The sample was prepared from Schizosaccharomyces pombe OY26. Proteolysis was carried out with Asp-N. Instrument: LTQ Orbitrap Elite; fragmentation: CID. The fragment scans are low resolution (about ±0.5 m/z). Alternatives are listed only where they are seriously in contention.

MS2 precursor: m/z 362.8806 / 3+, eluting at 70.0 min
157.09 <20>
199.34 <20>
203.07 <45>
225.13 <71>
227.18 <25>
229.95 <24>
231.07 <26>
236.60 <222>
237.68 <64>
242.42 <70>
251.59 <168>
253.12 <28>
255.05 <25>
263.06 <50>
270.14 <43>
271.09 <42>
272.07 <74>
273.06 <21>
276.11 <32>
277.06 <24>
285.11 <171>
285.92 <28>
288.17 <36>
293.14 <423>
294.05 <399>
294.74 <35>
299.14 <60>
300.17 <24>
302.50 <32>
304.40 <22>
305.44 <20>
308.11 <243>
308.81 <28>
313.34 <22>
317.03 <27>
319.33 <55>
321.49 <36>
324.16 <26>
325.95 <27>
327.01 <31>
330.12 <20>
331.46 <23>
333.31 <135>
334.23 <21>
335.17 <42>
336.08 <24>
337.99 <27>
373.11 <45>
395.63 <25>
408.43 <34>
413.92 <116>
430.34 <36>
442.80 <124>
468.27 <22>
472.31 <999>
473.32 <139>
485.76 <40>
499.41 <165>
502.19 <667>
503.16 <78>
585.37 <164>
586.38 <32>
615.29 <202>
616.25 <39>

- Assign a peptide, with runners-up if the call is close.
  DRTELLRLA
Confidence in the match: firm, 99%
Other candidates: none in contention

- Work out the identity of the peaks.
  {"y(2)": 203.07, "y(4)++": 236.60, "b(4)++": 251.59, "b(2)": 272.07, "y(5)++": 293.14, "b(5)++": 308.11, "b(8)+++": 333.31, "b(3)": 373.11, "b(7)++": 442.80, "y(4)": 472.31, "y(4) M+1": 473.32, "b(8)++": 499.41, "b(4)": 502.19, "b(4) M+1": 503.16, "y(5)": 585.37, "y(5) M+1": 586.38, "b(5)": 615.29, "b(5) M+1": 616.25}

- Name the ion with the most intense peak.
  m/z 472.31 is labelled y(4), which refers to the last 4 residues (LRLA), charge 1+.